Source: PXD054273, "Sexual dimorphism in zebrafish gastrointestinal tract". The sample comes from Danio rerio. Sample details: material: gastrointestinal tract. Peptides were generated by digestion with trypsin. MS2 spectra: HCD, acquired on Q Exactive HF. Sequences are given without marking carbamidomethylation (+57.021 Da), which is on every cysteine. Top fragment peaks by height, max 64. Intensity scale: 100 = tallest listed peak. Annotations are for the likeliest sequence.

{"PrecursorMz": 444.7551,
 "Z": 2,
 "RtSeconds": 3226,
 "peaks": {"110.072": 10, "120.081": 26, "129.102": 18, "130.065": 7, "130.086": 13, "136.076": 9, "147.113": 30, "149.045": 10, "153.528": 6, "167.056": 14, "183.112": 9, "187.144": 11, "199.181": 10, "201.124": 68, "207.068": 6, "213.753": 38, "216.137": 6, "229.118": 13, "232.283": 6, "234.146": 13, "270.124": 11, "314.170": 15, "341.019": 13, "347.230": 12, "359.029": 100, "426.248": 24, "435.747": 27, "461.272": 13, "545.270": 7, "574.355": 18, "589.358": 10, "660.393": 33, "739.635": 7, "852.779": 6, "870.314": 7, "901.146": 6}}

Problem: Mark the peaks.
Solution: 147.113 is y1 +K | 234.146 is y2 +S | 347.230 is y3 +I | 589.358 is y5 +EL | 660.393 is y6 +A | 229.118 is b2 +DL | 129.102 is y1-18 | 130.086 is y1-17 | 216.137 is y2-18 | 201.124 is a2 | 435.747 is precursor-18^2 | 314.170 is internal-LAE

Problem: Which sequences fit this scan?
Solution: DLAELISK 99%